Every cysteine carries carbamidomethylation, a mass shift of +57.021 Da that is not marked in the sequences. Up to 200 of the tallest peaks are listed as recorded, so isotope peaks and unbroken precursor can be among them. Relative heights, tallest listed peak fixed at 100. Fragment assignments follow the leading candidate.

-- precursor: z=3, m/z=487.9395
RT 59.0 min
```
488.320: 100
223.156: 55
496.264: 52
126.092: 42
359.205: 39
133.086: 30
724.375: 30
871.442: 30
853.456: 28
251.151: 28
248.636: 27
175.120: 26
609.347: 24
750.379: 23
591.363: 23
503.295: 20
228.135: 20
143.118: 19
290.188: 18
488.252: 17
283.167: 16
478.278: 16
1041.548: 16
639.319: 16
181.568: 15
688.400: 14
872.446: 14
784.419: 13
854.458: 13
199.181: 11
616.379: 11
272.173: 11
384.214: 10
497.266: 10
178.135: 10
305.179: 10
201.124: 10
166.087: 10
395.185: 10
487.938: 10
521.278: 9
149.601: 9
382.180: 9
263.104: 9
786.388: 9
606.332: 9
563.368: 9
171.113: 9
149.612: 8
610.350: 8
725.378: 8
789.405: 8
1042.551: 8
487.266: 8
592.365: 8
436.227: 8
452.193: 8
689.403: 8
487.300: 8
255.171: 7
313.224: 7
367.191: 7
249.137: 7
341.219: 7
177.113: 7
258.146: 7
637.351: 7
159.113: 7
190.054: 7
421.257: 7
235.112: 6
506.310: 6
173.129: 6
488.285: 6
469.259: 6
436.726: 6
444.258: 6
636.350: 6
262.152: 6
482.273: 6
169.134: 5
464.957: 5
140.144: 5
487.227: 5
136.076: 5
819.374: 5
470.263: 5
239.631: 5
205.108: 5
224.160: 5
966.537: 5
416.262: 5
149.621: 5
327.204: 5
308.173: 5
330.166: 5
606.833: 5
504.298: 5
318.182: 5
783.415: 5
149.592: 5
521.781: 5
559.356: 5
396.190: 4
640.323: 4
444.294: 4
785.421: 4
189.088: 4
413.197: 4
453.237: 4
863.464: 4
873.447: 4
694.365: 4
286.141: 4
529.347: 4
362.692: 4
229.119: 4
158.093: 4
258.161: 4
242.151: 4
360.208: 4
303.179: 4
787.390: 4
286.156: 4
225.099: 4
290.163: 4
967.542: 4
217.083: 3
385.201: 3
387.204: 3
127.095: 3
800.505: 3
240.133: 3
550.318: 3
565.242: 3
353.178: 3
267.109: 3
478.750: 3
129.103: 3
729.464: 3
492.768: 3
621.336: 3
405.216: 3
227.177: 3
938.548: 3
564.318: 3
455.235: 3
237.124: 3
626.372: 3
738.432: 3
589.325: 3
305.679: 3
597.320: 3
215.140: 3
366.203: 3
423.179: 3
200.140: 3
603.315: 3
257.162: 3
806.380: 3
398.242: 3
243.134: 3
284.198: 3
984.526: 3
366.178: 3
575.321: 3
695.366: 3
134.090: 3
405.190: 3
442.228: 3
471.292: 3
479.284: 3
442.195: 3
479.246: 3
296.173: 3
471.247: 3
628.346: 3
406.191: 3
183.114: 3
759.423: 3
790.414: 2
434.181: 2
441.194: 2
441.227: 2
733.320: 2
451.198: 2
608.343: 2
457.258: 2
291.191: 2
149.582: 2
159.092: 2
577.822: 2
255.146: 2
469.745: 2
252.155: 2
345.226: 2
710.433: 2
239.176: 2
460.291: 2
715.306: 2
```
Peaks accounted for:
175.12 y1 +R
272.17 y2 +P
359.21 y3 +S
496.26 y4 +H
248.64 y4++
609.35 y5 +I
305.18 y5++
724.38 y6 +D
362.69 y6++
871.44 y7 +F
436.23 y7++
984.53 y8 +L
492.77 y8++
1041.55 y9 +G
521.28 y9++
577.82 y10++ +L
606.33 y11++ +G
251.15 b2 +HI
308.17 b3 +G
421.26 b4 +L
478.28 b5 +G
591.36 b6 +L
738.43 b7 +F
853.46 b8 +D
966.54 b9 +I
158.09 y1-NH3
255.15 y2-NH3
239.63 y4-H2O++
296.17 y5-H2O++
597.32 y11-H2O++
290.16 b3-H2O
223.16 a2
563.37 a6
710.43 a7
938.55 a9
487.94 precursor+++
143.12 internal-IG-CO
171.11 internal-IG
201.12 internal-DI-CO
225.10 internal-HS
228.14 internal-GLG
229.12 internal-DI
263.10 internal-FD
284.20 internal-IGL
318.18 internal-GLF
341.22 internal-IGLG
366.18 internal-DIH
224.16 a2 M+1
240.13 y4-H2O++ M+1
249.14 y4++ M+1
252.16 b2 M+1
305.68 y5++ M+1
360.21 y3 M+1
436.73 y7++ M+1
479.28 b5 M+1
497.27 y4 M+1
521.78 y9++ M+1
592.37 b6 M+1
606.83 y11++ M+1
610.35 y5 M+1
725.38 y6 M+1
854.46 b8 M+1
872.45 y7 M+1
873.45 y7 M+2
967.54 b9 M+1
1042.55 y9 M+1
Proposed peptide: HIGLGLFDIHSPR - confident
Calculated mass: 1460.7888 Da | Error: +5.4 ppm | Matched intensity: 45% | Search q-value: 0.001 | Order taken from the database: H1-I2

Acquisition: Sample source (organism): Saccharomyces cerevisiae. The study measures how much alanine is wrongly incorporated into yeast proteins when cells express one of 57 alanine tRNAs with altered anticodons. Each strain carries a single-copy plasmid with one tRNA variant under doxycycline induction, and the proteome is analysed by LC-MS/MS to detect substitutions of the codon-specified amino acid by alanine. Experimental condition: material: cells; medium: medium lacking leucine and uracil. Proteins were proteolysed with trypsin. Fragmentation by HCD; spectra measured on Orbitrap Eclipse.